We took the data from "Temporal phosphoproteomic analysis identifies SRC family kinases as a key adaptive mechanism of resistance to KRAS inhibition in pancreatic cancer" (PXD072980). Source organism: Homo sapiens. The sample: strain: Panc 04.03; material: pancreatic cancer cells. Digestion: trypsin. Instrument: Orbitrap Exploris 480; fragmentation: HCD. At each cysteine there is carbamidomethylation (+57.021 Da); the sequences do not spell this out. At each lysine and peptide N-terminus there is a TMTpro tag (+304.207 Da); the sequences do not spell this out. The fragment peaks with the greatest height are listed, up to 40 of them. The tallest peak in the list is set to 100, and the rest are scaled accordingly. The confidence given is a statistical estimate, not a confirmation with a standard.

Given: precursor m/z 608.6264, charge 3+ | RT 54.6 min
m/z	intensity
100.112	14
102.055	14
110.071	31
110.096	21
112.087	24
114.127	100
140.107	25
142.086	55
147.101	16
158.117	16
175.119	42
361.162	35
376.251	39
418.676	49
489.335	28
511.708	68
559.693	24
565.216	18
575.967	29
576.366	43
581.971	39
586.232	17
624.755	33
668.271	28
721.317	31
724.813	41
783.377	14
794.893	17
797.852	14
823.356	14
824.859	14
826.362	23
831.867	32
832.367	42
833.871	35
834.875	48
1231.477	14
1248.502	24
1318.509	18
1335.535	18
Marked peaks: 175.119 (y1 +R) | 565.216 (y3 +FY(ph)) | 721.317 (y4 +R) | 361.162 (y4^2) | 418.676 (y5^2 +D) | 511.708 (y7^2 +GE) | 1248.502 (y9 +PE) | 624.755 (y9^2) | 1335.535 (y10 +S) | 668.271 (y10^2) | 724.813 (y11^2 +I) | 376.251 (b1 +A) | 489.335 (b2 +I) | 576.366 (b3 +S) | 1231.477 (y9-17) | 1318.509 (y10-17) | 575.967 (precursor-98^3) | 102.055 (imm(E)) | 112.087 (imm(R-17))
Putative peptide: AISPEGEDRFY(ph)R
Certainty: secure
Monoisotopic mass: 1822.8576 Da
Error: -0.1 ppm
Bond coverage: 8 of 11
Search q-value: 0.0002
Source protein: Rho GTPase-activating protein 32 (ARHGAP32, A7KAX9)
Location: 1818-1829
Protein's organism: Homo sapiens
Precursor neutral mass: 1822.857 Da
Order not shown by the fragments: P4-E5, G6-E7, F10-Y11